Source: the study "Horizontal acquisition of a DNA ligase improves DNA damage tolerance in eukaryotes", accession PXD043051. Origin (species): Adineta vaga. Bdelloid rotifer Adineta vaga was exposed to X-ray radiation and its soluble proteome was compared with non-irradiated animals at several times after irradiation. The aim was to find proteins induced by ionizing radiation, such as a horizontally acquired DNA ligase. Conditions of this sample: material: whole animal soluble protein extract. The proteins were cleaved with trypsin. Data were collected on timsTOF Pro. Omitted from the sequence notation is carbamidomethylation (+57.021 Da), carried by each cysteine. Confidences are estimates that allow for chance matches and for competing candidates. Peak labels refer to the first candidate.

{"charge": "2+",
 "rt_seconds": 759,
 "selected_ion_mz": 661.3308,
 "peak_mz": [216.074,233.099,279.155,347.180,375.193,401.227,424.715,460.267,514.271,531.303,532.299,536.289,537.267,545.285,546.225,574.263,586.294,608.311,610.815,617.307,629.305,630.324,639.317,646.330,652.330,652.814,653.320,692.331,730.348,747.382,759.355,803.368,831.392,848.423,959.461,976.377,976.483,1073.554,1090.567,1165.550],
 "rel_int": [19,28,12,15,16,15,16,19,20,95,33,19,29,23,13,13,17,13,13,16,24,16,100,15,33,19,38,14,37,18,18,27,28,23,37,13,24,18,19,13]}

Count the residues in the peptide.
It has 11 residues.

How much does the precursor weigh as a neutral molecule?
In daltons, 1320.647, from (m/z − 1.00728) × 2.

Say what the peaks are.
460.267 y3 +ERR, 531.303 y4 +A, 646.330 y5 +D, 747.382 y6 +T, 848.423 y7 +T, 424.715 y7 2+, 976.483 y8 +Q, 545.285 y9 2+ +I, 610.815 y10 2+ +M, 233.099 b2 +TM, 574.263 b10 2+, 514.271 y4-NH3, 629.305 y5-NH3, 730.348 y6-NH3, 831.392 y7-NH3, 959.461 y8-NH3, 536.289 y9-H2O 2+, 652.330 precursor-H2O 2+, 652.814 precursor-NH3 2+

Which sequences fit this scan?
TMIQTTDAERR
Confidence: 99%

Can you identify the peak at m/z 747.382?
The ion at m/z 747.382 is y6, corresponding to the last 6 residues (TDAERR), charge 1+.

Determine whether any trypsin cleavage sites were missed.
Yes, 1; the enzyme did not cut after R10.

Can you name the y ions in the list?
y3, y4, y5, y6, y7, y8, y9 and y10.

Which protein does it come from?
Phosphoacetylglucosamine mutase (EDS130_LOCUS21685, A0A815E4S8, Adineta ricciae), residues 468 to 478; it is shared, with other genes numbering 12.